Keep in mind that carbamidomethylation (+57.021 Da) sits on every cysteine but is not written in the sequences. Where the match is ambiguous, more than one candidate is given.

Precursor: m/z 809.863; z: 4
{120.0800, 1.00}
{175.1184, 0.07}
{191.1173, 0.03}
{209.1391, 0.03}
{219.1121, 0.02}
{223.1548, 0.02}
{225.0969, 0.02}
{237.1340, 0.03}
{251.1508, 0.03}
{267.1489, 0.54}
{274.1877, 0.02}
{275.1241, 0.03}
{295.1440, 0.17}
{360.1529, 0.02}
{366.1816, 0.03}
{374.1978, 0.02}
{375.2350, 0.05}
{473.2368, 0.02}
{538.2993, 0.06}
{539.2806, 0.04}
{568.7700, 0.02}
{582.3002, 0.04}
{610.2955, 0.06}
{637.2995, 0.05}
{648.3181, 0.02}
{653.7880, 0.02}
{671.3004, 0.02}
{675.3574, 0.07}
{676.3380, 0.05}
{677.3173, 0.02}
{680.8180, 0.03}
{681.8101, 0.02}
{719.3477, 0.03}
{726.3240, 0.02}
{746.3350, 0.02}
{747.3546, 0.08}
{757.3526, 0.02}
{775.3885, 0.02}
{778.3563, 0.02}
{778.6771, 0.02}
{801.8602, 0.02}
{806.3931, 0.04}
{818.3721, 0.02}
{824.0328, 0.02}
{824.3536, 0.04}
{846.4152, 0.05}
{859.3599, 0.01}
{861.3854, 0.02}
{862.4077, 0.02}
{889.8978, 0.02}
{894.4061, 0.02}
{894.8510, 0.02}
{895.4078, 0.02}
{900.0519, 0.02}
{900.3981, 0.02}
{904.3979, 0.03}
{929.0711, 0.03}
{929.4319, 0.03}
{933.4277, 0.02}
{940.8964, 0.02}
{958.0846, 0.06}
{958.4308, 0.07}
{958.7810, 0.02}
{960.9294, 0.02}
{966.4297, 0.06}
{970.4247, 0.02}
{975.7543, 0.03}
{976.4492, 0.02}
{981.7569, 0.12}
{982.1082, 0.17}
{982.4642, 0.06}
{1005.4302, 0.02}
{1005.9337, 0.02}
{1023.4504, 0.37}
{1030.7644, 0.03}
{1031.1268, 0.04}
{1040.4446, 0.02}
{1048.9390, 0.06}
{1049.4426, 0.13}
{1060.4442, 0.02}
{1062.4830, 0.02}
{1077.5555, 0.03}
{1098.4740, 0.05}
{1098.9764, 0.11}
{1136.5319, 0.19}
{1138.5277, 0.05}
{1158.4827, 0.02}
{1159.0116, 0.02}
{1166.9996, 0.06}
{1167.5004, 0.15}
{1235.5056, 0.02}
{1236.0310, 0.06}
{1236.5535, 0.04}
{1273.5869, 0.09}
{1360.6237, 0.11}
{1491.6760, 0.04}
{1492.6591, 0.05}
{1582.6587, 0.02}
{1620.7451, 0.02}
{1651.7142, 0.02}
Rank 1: FFASSNLHHVSECTQMSHLGCMHYTVR (0.99)
Chemical formula: C138H206N42O41S4 | Explained intensity: 67% | Bonds covered: 20 of 26 | Protein: 2-aminomuconic semialdehyde dehydrogenase (Aldh8a1, Q8BH00) | Taxon: Mus musculus | Neutral mass: 3235.423 Da
Marked peaks:
175.1184	y1 +R
274.1877	y2 +V
375.2350	y3 +T
538.2993	y4 +Y
675.3574	y5 +H
806.3931	y6 +M
966.4297	y7 +C
1023.4504	y8 +G
1136.5319	y9 +L
568.7700	y9 2+
1273.5869	y10 +H
637.2995	y10 2+
1360.6237	y11 +S
680.8180	y11 2+
1491.6760	y12 +M
746.3350	y12 2+
940.8964	y15 2+ +CTQ
1005.4302	y16 2+ +E
1048.9390	y17 2+ +S
1098.4740	y18 2+ +V
1166.9996	y19 2+ +H
824.0328	y20 3+ +H
295.1440	b2 +FF
366.1816	b3 +A
801.8602	y13-NH3 2+
1158.4827	y19-NH3 2+
1098.9764	b19-NH3 2+
267.1489	a2
191.1173	int FA-CO
209.1391	int HV-CO
219.1121	int FA
223.1548	int LH-CO
225.0969	int SH
237.1340	int HV
251.1508	int LH
275.1241	int HH
360.1529	int ASSN
120.0800	imm F
1005.9337	y16 2+ 13C
1049.4426	y17 2+ 13C
1167.5004	y19 2+ 13C

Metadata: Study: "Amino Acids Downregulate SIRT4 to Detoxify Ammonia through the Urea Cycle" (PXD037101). The sample was taken from Mus musculus. Sample details: material: liver; extract: carbamyl-lysine peptide immunoenrichment. Digestion of the proteins employed trypsin. Mass spectrometer Orbitrap Fusion Lumos, fragmentation HCD.